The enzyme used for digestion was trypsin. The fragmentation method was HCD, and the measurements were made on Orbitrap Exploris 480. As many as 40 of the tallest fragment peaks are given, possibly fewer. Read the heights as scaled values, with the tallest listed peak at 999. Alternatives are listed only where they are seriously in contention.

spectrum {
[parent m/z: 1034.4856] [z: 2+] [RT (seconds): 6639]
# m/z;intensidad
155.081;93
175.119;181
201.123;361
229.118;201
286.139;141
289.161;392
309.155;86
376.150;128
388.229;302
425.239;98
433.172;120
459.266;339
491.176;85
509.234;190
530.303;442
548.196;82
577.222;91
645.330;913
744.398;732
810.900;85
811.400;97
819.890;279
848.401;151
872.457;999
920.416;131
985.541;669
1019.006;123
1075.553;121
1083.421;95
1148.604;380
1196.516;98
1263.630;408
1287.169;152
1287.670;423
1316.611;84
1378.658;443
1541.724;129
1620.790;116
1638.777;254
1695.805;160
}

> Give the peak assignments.
- GP internal, 155.081
- y1+, 175.119
- a2+, 201.123
- b2+, 229.118
- b3+, 286.139
- y2+, 289.161
- PYD internal, 376.150
- y3+, 388.229
- GPYD internal, 433.172
- y4+, 459.266
- PYDD internal, 491.176
- b6-H2O+, 509.234
- y5+, 530.303
- y6+, 645.330
- y7+, 744.398
- y14++, 819.890
- y15++, 848.401
- y8+, 872.457
- y9+, 985.541
- b10+, 1083.421
- y10+, 1148.604
- b11+, 1196.516
- y11+, 1263.630
- y12+, 1378.658
- y13+, 1541.724
- y14+, 1638.777
- y15+, 1695.805

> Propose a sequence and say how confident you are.
DIGSGPYDDYLQVDAAVNR [confident]

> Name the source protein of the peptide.
Probable periplasmic serine endoprotease DegP-like (degP1, Q1MJC5, Rhizobium johnstonii), residues 248 to 266; it is shared, with other genes numbering 14.

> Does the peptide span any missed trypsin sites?
No missed cleavages.

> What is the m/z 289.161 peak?
Ion: y2+. m/z: 289.161. Corresponds to the last 2 residues (NR), charge 1+.

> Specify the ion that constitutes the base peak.
Peak at m/z 872.457, assigned y8+: the last 8 residues (QVDAAVNR), charge 1+.